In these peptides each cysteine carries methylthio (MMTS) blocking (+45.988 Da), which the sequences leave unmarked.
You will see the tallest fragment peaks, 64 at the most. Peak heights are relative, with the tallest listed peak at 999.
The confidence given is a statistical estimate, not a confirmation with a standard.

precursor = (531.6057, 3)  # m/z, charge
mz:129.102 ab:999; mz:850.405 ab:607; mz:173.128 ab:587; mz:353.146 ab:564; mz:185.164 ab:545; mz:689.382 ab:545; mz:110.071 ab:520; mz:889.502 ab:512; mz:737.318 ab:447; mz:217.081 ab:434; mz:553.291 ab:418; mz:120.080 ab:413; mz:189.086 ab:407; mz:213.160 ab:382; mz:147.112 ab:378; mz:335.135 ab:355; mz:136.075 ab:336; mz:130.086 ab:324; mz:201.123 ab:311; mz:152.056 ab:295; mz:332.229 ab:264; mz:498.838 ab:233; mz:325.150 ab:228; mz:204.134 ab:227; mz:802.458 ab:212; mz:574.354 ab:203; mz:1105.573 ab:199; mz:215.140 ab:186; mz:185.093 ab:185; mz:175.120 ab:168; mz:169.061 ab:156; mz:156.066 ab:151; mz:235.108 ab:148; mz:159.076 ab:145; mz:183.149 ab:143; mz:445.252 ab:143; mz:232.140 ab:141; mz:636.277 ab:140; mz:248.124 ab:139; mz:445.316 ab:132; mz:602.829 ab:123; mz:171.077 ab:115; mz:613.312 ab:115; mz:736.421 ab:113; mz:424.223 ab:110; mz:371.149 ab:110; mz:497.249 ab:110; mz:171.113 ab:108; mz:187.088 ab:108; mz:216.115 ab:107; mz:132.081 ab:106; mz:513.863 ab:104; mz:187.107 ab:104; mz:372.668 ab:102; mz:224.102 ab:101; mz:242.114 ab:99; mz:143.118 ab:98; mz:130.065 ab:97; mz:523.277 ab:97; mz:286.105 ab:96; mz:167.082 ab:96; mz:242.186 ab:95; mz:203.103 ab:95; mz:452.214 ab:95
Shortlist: unidentified

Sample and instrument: Protease for the digest: trypsin. The mass spectrometer used was Orbitrap Exploris 480, with HCD as the fragmentation method.